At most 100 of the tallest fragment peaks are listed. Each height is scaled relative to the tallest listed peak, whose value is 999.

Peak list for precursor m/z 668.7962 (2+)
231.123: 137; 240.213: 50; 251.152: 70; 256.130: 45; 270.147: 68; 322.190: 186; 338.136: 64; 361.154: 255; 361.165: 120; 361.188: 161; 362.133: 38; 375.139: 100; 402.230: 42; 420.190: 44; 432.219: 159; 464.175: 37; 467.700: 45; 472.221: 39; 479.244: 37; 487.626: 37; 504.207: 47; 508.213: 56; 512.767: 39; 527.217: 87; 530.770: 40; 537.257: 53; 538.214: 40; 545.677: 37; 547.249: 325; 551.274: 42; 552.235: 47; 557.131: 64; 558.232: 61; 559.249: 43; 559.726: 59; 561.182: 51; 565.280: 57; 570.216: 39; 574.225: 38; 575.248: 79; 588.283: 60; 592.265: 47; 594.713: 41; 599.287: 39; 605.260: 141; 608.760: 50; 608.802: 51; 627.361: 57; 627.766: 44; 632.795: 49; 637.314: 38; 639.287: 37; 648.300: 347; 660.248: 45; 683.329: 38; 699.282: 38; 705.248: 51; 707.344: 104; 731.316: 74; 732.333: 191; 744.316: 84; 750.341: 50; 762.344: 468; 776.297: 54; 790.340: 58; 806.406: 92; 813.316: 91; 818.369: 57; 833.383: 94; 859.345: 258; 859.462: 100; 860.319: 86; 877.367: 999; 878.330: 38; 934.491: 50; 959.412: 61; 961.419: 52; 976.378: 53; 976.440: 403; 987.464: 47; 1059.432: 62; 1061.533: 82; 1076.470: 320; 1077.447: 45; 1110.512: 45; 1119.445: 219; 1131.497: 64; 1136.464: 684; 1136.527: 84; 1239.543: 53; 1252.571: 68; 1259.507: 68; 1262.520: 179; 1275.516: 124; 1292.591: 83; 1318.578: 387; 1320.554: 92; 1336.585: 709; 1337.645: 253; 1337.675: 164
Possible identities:
1) SIC[+57.0215]VDNTDAEGR [very high, 99%]
Calculated monoisotopic mass: 1335.5725 Da
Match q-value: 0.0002
Precursor neutral mass: 1335.578 Da
Residues whose order the peaks leave open: S1-I2, E10-R12
Marked peaks: 361.188: y3, 432.219: y4, 547.249: y5, 648.300: y6, 762.344: y7, 877.367: y8, 976.440: y9, 1136.464: y10, 361.154: b3, 575.248: b5, 790.340: b7, 744.316: y7-H2O, 859.345: y8-H2O, 959.412: y9-NH3, 1119.445: y10-NH3, 559.726: y10-H2O^2, 1336.585: precursor

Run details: Protease: trypsin. For these measurements the instrument was timsTOF Pro.